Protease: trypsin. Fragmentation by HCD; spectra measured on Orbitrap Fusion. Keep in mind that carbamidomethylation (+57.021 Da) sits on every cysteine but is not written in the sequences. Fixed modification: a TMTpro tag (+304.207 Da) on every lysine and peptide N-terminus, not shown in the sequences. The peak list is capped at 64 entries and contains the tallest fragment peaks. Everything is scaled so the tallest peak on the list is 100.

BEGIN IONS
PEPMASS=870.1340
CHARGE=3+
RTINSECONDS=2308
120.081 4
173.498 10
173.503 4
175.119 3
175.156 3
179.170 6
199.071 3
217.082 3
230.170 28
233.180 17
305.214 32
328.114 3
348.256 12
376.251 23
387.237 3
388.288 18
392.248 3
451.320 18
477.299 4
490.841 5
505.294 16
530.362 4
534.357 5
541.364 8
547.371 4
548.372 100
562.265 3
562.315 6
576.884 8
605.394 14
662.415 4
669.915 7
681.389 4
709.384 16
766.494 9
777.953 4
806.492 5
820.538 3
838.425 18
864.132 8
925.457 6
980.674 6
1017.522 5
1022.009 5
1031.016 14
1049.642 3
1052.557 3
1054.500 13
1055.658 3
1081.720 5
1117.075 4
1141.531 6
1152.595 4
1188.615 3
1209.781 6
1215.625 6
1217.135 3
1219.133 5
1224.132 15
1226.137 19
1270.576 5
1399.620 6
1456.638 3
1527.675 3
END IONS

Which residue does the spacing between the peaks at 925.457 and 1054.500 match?
The observed gap, 129.043, agrees with the residue mass of glutamate (E), 129.043.

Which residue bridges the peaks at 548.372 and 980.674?
It works out to 432.302, which fits lysine (K) with a TMTpro tag (residue mass 432.302).

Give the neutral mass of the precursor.
The expression (m/z − 1.00728) × 3 evaluates to 2607.380 Da.

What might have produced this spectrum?
1. AEGFESESEEGATKPK	99%

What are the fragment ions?
120.081 [imm(F)] | 199.071 [internal ES-H2O] | 217.082 [internal ES] | 305.214 [whole tag] | 348.256 [a(1)] | 376.251 [b(1)] | 451.320 [y(1)] | 477.299 [a(2)] | 490.841 [y(3)++] | 505.294 [b(2)] | 530.362 [y(2)-H2O] | 534.357 [internal TK] | 541.364 [y(4)++] | 548.372 [y(2)] | 562.315 [b(3)] | 576.884 [y(5)++] | 605.394 [y(6)++] | 662.415 [internal GATK] | 669.915 [y(7)++] | 681.389 [a(4)] | 709.384 [b(4)] | 777.953 [y(9)++] | 838.425 [b(5)] | 864.132 [p-H2O+++] | 925.457 [b(6)] | 980.674 [y(3)] | 1022.009 [b(14)-H2O++] | 1031.016 [b(14)++] | 1052.557 [y(14)++] | 1054.500 [b(7)] | 1081.720 [y(4)] | 1117.075 [y(15)++] | 1141.531 [b(8)] | 1209.781 [y(6)] | 1270.576 [b(9)] | 1399.620 [b(10)] | 1456.638 [b(11)] | 1527.675 [b(12)]

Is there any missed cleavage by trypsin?
None.